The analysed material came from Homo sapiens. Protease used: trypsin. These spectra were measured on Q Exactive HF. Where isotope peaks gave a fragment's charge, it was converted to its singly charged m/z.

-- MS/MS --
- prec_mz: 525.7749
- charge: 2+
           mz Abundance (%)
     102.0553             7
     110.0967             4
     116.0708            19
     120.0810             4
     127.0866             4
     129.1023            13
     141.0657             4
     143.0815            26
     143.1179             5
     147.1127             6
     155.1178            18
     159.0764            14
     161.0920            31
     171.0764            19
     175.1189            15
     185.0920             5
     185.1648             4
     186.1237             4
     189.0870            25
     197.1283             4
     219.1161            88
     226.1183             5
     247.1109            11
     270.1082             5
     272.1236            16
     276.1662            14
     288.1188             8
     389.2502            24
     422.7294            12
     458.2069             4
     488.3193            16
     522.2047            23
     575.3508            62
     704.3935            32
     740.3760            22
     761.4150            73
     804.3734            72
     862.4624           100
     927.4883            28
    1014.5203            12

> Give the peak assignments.
imm. E 102.0553 | int. TG-H2O 141.0657 | int. TG 159.0764 | a2 161.0920 | b2-H2O 171.0764 | y1 175.1189 | b2 189.0870 | int. TGE-H2O 270.1082 | b3-H2O 272.1236 | y2 276.1662 | int. TGE 288.1188 | y3 389.2502 | y8-H2O(2+) 422.7294 | y4 488.3193 | y5 575.3508 | y6 704.3935 | y7 761.4150 | y8 862.4624

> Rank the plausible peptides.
{"STTGESVITR": "99%"}

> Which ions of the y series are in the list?
y1, y2, y3, y4, y5, y6, y7 and y8.

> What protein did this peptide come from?
Importin subunit alpha-7 (KPNA6, O60684), residues 74 to 83.

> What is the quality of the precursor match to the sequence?
Taking 525.7749 as the calculated m/z, the error equals -0.1 ppm.